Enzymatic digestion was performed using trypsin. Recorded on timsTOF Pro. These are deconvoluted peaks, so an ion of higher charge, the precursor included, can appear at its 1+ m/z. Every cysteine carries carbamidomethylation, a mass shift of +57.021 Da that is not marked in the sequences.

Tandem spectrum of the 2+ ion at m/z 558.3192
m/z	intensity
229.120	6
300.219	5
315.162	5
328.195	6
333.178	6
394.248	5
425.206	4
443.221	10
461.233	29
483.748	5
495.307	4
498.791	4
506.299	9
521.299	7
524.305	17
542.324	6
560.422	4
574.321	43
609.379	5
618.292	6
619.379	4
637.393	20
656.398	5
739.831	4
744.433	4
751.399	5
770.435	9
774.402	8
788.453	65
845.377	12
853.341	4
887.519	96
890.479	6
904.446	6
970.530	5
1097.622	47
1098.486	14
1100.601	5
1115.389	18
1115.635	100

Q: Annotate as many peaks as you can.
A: [(333.178, "y3"), (461.233, "y4"), (574.321, "y5"), (788.453, "y6"), (887.519, "y7"), (229.120, "b2"), (542.324, "b4"), (315.162, "y3-H2O"), (443.221, "y4-H2O"), (770.435, "y6-H2O"), (524.305, "b4-H2O"), (637.393, "b5-H2O"), (1115.635, "precursor")]

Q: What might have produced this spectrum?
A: EVVK[hydroxyisobutyryl]IQEGK, 0.90

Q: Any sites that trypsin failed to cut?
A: None.

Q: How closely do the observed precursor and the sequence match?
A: The theoretical m/z is 558.3190, which gives an error of +0.4 ppm.

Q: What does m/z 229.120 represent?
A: Peak at m/z 229.120, assigned b2: the first 2 residues (EV), charge 1+.